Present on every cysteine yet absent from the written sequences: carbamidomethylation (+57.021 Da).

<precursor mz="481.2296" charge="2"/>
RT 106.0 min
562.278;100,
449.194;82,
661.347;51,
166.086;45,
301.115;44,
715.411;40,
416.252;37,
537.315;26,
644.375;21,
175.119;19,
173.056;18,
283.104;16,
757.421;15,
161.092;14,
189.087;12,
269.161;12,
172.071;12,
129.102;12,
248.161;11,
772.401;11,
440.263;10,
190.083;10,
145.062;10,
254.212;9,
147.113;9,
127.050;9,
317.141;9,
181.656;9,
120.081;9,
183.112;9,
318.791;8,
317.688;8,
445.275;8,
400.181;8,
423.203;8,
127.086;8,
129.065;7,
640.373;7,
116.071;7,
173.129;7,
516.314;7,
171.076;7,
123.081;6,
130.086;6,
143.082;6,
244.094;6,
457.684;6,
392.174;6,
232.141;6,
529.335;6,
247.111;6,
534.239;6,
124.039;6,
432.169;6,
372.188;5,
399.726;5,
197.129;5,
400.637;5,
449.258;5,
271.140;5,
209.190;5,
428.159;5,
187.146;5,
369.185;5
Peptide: DGQVIGCGR - near certain, 99%
Modified residues: only the fixed ones
Calculated mass: 960.4447 Da
Precursor error: -0.1 ppm
Intensity explained: 41%
Backbone bonds with an ion: 7 of 8
Residues the ladder does not order: D1-G2
Identified fragments:
562.278;100 <y5>,
449.194;82 <y4>,
661.347;51 <y6>,
166.086;45 <unassigned>,
301.115;44 <b3>,
715.411;40 <unassigned>,
416.252;37 <unassigned>,
537.315;26 <unassigned>,
644.375;21 <unassigned>,
175.119;19 <y1>,
173.056;18 <b2>,
283.104;16 <b3-H2O>,
757.421;15 <unassigned>,
161.092;14 <unassigned>,
189.087;12 <unassigned>,
269.161;12 <unassigned>,
172.071;12 <unassigned>,
129.102;12 <unassigned>,
248.161;11 <unassigned>,
772.401;11 <unassigned>,
440.263;10 <unassigned>,
190.083;10 <unassigned>,
145.062;10 <a2>,
254.212;9 <unassigned>,
147.113;9 <unassigned>,
127.050;9 <unassigned>,
317.141;9 <unassigned>,
181.656;9 <unassigned>,
120.081;9 <unassigned>,
183.112;9 <unassigned>,
318.791;8 <unassigned>,
317.688;8 <unassigned>,
445.275;8 <unassigned>,
400.181;8 <b4>,
423.203;8 <unassigned>,
127.086;8 <unassigned>,
129.065;7 <unassigned>,
640.373;7 <unassigned>,
116.071;7 <unassigned>,
173.129;7 <unassigned>,
516.314;7 <unassigned>,
171.076;7 <unassigned>,
123.081;6 <unassigned>,
130.086;6 <unassigned>,
143.082;6 <unassigned>,
244.094;6 <unassigned>,
457.684;6 <unassigned>,
392.174;6 <y3>,
232.141;6 <y2>,
529.335;6 <unassigned>,
247.111;6 <unassigned>,
534.239;6 <unassigned>,
124.039;6 <unassigned>,
432.169;6 <y4-NH3>,
372.188;5 <a4>,
399.726;5 <unassigned>,
197.129;5 <unassigned>,
400.637;5 <unassigned>,
449.258;5 <unassigned>,
271.140;5 <unassigned>,
209.190;5 <unassigned>,
428.159;5 <unassigned>,
187.146;5 <unassigned>,
369.185;5 <unassigned>

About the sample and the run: Sample source (organism): Mycobacterium tuberculosis H37Rv. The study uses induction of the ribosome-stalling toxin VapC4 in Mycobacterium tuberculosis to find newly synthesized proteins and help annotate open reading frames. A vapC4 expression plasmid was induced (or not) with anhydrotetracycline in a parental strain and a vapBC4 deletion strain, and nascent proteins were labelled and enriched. Proteins were subjected to digestion with trypsin. Spectra were acquired on Orbitrap Eclipse.